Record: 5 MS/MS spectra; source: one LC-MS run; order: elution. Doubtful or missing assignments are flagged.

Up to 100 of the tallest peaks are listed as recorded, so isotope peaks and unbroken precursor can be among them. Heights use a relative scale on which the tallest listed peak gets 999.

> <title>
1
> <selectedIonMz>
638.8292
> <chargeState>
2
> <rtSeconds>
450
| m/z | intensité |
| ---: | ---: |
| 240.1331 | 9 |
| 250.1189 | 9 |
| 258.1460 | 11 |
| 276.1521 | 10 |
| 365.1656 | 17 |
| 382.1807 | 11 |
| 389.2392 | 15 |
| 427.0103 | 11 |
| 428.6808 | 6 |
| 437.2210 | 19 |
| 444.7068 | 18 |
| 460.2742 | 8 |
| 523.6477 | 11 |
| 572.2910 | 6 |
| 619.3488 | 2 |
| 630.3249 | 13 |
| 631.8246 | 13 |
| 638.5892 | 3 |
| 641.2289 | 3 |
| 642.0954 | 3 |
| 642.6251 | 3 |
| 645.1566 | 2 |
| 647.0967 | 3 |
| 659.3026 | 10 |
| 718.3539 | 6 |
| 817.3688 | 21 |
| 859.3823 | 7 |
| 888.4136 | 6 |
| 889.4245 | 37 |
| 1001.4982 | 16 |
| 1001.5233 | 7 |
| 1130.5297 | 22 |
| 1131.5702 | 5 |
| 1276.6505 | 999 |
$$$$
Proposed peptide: SRAQESSAAIEK
P(correct): 0.90
Peaks accounted for: 276.1521 is y2+; 389.2392 is y3+; 460.2742 is y4+; 659.3026 is b6+; 817.3688 is b8+; 888.4136 is b9+; 444.7068 is b9++; 1001.4982 is b10+; 1130.5297 is b11+

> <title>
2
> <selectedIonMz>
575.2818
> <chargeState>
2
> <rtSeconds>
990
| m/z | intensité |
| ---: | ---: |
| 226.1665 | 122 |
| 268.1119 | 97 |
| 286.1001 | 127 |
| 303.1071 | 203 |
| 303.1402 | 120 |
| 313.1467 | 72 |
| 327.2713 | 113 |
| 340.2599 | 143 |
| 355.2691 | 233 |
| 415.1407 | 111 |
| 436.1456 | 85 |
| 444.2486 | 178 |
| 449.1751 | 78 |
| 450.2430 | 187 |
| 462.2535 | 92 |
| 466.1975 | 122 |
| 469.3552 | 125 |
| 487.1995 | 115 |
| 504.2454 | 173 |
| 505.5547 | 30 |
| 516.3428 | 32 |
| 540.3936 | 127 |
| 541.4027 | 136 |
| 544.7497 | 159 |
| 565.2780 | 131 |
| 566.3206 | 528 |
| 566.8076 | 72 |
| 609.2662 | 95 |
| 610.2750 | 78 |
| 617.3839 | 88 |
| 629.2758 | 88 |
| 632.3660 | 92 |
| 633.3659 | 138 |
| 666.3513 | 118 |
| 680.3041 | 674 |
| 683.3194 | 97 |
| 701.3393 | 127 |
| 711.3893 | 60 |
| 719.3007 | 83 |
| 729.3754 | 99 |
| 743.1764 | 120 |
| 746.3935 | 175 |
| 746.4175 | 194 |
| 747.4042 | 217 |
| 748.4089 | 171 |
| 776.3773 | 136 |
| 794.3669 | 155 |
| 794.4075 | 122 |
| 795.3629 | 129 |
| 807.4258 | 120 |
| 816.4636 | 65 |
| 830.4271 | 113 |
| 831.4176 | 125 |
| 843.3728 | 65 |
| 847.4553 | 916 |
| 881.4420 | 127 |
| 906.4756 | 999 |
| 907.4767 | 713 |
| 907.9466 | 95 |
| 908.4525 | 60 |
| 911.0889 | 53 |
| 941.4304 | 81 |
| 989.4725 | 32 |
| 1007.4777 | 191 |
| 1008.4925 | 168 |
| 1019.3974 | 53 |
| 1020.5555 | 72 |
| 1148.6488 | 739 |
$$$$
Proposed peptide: AAC(+57.02)TNGIESVK
P(correct): 0.99
Peaks accounted for: 462.2535 is y4+; 632.3660 is y6+; 746.3935 is y7+; 847.4553 is y8+; 1007.4777 is y9+; 504.2454 is y9++; 303.1071 is b3+; 444.2486 is y4-H2O+; 729.3754 is y7-NH3+; 830.4271 is y8-NH3+; 989.4725 is y9-H2O+

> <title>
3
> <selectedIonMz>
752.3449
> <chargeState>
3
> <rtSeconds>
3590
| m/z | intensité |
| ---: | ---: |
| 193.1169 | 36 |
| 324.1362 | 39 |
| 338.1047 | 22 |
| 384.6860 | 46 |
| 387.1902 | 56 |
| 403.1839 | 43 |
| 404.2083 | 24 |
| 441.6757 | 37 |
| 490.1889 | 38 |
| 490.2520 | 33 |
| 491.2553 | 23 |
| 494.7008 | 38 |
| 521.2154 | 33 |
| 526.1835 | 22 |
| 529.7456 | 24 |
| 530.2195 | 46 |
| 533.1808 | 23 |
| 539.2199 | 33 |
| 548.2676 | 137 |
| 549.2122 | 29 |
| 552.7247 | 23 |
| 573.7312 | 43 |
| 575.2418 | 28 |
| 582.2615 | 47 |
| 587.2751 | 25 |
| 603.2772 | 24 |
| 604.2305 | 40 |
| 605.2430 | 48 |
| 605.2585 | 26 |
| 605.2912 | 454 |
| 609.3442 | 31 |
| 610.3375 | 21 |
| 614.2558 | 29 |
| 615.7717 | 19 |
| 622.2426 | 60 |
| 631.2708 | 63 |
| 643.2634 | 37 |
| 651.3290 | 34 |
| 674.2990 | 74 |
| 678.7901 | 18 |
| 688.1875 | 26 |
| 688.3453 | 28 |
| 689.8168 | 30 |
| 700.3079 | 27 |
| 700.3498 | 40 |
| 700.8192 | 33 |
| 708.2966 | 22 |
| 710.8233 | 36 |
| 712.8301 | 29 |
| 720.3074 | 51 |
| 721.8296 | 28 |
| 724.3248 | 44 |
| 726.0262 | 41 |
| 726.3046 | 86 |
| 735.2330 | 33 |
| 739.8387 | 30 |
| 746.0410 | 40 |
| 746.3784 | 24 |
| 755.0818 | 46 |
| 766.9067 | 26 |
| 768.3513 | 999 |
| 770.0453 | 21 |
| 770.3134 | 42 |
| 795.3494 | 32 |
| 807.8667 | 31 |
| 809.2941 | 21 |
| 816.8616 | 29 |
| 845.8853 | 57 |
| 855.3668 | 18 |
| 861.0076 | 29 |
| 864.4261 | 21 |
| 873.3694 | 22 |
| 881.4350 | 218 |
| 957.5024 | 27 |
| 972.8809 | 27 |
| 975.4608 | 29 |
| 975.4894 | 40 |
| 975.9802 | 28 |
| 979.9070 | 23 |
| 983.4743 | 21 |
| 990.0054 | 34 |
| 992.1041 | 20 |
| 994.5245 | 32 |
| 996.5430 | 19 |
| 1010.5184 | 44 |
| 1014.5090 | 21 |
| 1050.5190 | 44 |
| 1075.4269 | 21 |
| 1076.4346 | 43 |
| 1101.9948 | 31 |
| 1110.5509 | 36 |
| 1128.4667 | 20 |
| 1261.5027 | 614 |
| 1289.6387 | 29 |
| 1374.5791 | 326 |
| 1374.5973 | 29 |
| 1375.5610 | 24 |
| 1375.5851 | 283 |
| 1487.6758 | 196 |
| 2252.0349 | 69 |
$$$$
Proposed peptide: LDHSEGSFDSADLIYGGDTQK
P(correct): 0.99
Peaks accounted for: 548.2676 is y5+; 605.2912 is y6+; 768.3513 is y7+; 384.6860 is y7++; 881.4350 is y8+; 994.5245 is y9+; 582.2615 is b5+; 726.3046 is b7+; 873.3694 is b8+; 494.7008 is b9++; 1075.4269 is b10+; 573.7312 is b11++; 1261.5027 is b12+; 1374.5791 is b13+; 1487.6758 is b14+; 587.2751 is y6-H2O+; 864.4261 is y8-NH3+; 708.2966 is b7-H2O+; 855.3668 is b8-H2O+; 1128.4667 is b11-H2O+; 622.2426 is b12-H2O++; 678.7901 is b13-H2O++; 816.8616 is b15-H2O++; 387.1902 is int. SADL; 1375.5851 is b13+ 13C

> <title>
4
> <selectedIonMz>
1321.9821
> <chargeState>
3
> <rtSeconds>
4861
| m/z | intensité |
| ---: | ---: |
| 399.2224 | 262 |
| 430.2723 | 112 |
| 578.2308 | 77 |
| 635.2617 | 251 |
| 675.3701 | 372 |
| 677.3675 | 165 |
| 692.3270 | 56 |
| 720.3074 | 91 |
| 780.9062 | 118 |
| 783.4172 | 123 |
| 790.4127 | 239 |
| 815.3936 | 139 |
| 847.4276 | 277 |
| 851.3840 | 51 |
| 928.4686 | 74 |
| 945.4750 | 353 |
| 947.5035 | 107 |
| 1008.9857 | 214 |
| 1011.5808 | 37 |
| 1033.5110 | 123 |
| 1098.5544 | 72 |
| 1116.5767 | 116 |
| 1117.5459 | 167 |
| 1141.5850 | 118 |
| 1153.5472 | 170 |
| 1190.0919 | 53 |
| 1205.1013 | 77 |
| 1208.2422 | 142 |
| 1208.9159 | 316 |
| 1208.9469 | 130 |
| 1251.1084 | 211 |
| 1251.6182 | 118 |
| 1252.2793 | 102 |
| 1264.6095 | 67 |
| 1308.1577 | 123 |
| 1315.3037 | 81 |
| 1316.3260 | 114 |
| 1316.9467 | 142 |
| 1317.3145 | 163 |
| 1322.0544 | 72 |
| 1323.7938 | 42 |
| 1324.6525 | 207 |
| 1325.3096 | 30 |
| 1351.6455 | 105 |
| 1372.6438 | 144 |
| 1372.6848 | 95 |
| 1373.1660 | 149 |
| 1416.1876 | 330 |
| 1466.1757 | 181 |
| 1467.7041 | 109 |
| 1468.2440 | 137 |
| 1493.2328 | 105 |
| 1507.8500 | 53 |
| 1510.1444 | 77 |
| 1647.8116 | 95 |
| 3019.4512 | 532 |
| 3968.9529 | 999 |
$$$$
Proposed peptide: VIEGLYDGVSTSELDNLAAETAASMTIAHPDYAQLAAR
P(correct): 0.60
Not ruled out: none of these (prob. 0.40)
Peaks accounted for: 430.2723 is y4+; 1141.5850 is y10+; 1008.9857 is y19++; 1251.1084 is y24++; 1208.2422 is y35+++; 399.2224 is b4+; 675.3701 is b6+; 790.4127 is b7+; 847.4276 is b8+; 1033.5110 is b10+; 928.4686 is b9-H2O+; 1116.5767 is b11-H2O+; 1316.3260 is precursor-NH3+++; 1251.6182 is y24++ 13C

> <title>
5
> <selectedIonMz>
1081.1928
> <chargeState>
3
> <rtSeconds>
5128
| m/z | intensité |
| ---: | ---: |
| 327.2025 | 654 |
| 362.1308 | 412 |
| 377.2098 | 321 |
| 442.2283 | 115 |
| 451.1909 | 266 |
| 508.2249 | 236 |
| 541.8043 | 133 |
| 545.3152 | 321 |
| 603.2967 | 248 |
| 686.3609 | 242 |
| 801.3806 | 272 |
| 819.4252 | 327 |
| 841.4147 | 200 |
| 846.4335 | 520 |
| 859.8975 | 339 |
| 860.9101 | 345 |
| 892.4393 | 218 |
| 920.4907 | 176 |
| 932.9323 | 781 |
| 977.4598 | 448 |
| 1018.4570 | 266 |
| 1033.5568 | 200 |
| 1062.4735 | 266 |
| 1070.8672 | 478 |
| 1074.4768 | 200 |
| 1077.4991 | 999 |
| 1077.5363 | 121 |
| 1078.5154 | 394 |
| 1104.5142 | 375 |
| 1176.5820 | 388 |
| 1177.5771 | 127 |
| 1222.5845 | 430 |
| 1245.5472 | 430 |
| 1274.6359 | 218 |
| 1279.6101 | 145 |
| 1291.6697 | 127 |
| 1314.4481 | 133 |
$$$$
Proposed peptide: NLVDMLDEMAITGVDTYAIVPEFTPEETK
P(correct): 0.90
Peaks accounted for: 377.2098 is y3+; 603.2967 is y5+; 1077.4991 is y9+; 1176.5820 is y10+; 327.2025 is b3+; 442.2283 is b4+; 686.3609 is b6+; 801.3806 is b7+; 1177.5771 is y10+ 13C

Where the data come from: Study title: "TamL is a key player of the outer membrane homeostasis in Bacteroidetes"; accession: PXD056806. The sample was sourced from Flavobacterium johnsoniae. Conditions of this sample: medium: CYE medium. Proteolysis was carried out with trypsin. Source instrument: timsTOF Pro.